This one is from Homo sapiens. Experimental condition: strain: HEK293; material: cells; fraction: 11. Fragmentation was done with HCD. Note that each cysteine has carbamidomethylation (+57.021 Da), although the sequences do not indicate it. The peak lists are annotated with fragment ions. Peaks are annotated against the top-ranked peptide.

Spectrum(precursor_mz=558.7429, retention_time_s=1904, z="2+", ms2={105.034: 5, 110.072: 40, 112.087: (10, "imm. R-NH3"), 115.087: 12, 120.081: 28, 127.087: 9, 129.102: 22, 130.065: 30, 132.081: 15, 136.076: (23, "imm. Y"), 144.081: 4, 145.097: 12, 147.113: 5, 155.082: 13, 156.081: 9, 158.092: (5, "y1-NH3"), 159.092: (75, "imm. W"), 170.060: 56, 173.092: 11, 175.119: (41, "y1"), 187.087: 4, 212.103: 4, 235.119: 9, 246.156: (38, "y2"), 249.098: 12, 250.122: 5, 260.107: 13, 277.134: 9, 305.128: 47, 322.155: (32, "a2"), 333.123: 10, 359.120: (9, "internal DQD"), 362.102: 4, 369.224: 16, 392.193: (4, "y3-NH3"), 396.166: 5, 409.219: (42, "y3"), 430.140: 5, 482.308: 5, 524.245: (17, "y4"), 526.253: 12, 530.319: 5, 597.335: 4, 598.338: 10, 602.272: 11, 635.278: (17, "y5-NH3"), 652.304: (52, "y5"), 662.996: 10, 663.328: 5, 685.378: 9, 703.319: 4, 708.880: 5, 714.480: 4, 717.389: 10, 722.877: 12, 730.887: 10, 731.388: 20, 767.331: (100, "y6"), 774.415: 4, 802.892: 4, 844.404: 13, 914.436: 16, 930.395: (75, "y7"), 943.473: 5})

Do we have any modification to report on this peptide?
None.

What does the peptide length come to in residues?
8 residues.

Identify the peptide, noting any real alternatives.
WYDQDYAR, probability 0.99

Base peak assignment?
The ion y6 gives the peak at m/z 767.331; it corresponds to the last 6 residues (DQDYAR), charge 1+.

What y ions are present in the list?
y1, y2, y3, y4, y5, y6 and y7.

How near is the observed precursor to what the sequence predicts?
m/z (calc) = 558.7409; error = +3.6 ppm.

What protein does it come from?
DNA (cytosine-5)-methyltransferase 1 (DNMT1, P26358), residues 868 to 875.